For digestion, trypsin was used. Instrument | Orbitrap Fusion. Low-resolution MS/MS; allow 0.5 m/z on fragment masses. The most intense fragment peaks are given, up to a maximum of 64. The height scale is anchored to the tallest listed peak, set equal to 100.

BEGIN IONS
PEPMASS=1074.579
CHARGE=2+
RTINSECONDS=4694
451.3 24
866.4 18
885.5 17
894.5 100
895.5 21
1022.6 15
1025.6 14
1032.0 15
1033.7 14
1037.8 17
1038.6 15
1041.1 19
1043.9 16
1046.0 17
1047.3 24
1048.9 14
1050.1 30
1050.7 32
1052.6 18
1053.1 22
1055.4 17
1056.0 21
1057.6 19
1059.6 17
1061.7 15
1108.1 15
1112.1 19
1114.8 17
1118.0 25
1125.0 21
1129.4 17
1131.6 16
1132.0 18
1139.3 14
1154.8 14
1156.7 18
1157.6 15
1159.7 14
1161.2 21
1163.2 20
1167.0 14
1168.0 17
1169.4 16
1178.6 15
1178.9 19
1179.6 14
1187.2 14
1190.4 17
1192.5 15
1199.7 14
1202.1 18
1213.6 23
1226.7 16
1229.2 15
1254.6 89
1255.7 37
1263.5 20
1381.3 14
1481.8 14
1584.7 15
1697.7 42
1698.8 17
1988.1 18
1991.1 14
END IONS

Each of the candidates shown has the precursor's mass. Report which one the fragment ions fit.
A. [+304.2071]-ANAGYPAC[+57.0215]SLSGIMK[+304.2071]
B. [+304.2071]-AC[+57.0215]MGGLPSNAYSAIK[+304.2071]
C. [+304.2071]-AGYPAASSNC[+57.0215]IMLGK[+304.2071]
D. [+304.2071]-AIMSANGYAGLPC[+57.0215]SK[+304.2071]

Candidate B, [+304.2071]-AC[+57.0215]MGGLPSNAYSAIK[+304.2071]. Matching the b and y ions to the spectrum gives 3 for A, 10 for B, 5 for C and 3 for D.

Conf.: 0.99
Fragment ions:
451.3	y1
885.5	y5
1157.6	y8
1254.6	y9
1481.8	y12
894.5	b6
1192.5	b9
1263.5	b10
1584.7	b13
1697.7	b14
866.4	a6
895.5	b6 iso1
1255.7	y9 iso1
1698.8	b14 iso1